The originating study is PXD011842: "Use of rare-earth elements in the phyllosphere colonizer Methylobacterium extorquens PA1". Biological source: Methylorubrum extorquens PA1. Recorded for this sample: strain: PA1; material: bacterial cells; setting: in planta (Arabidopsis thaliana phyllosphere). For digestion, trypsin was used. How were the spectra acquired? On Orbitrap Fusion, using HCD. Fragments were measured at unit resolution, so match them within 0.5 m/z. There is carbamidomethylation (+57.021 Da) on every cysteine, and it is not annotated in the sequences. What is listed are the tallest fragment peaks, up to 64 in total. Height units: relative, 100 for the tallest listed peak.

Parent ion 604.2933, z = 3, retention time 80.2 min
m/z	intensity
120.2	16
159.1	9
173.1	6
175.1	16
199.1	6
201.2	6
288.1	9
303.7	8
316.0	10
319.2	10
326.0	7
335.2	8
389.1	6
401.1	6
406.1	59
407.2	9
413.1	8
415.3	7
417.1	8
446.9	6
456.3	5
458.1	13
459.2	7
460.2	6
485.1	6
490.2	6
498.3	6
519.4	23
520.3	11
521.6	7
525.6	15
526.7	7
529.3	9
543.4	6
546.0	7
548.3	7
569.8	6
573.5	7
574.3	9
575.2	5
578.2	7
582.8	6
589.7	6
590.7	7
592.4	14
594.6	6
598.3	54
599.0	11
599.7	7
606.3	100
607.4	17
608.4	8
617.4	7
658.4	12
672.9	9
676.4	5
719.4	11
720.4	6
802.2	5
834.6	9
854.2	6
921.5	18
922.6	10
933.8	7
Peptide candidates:
1. GTFGLAEDVSDISLACR (99%)
Mass error: +0.7 ppm; Precursor neutral mass: 1809.858 Da
Explained peaks:
- y1, 175.1
- y2, 335.2
- y3, 406.1
- y4, 519.4
- y5, 606.3
- y5++, 303.7
- y6, 719.4
- y7, 834.6
- y8, 921.5
- b2, 159.1
- b7, 676.4
- b3-H2O, 288.1
- b6-H2O, 529.3
- b7-H2O, 658.4
- p-H2O+++, 598.3
- Imm-F, 120.2
- y3 isotope, 407.2
- y4 isotope, 520.3
- y5 isotope, 607.4
- y6 isotope, 720.4
- y8 isotope, 922.6